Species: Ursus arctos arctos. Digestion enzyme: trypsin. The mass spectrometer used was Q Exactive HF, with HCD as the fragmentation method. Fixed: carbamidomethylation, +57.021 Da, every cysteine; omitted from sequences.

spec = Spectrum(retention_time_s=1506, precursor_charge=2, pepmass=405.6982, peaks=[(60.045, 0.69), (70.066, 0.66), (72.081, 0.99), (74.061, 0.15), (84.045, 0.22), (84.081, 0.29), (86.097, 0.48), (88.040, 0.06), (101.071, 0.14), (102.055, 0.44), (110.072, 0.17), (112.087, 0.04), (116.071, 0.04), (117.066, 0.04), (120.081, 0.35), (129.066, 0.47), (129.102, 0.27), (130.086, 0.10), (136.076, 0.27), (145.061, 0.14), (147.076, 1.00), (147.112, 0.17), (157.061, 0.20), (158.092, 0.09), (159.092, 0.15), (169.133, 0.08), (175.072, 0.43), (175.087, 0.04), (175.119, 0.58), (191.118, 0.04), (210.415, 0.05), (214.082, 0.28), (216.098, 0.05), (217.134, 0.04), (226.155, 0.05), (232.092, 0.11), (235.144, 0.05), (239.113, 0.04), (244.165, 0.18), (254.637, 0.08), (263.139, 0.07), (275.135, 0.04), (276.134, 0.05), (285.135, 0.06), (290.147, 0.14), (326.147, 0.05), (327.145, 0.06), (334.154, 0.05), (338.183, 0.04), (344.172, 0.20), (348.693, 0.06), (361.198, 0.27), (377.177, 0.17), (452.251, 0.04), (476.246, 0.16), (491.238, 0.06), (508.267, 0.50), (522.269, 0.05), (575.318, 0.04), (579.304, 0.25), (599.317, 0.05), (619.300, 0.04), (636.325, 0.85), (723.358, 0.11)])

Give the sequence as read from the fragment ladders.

The precursor sits at m/z 405.6982 with charge 2+, so the neutral mass is 809.382 Da.

Starting from water plus a proton (19.018), the y series reads from the C-terminus:
y1 175.119: +156.101 = R
y2 361.198: +186.079 = W
y3 508.267: +147.069 = F
y4 579.304: +71.037 = A
y5 636.325: +57.021 = G
y6 723.358: +87.033 = S
What is left from the last y ion to MH+: 87.03 = S

From the N-terminus, the b series, with one proton (1.007) as its origin:
b2 175.072: +174.065 = a gap consistent with S + S
b3 232.092: +57.020 = G

Match: SSGAFWR, calculated mass 809.382 Da.

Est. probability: 99%
Marked peaks:
- a(1), 60.05
- internal-GA-CO, 101.07
- immonium R-NH3, 112.09
- internal-SG-CO, 117.07
- immonium F, 120.08
- internal-GA, 129.07
- internal-SG, 145.06
- a(2), 147.08
- b(2)-H2O, 157.06
- y(1)-NH3, 158.09
- immonium W, 159.09
- b(2), 175.07
- y(1), 175.12
- b(3)-H2O, 214.08
- internal-SGA, 216.10
- b(3), 232.09
- internal-GAF, 276.13
- internal-FW, 334.15
- y(2)-NH3, 344.17
- y(2), 361.20
- y(3)-NH3, 491.24
- y(3), 508.27
- y(4), 579.30
- y(5)-NH3, 619.30
- y(5), 636.33
- y(6), 723.36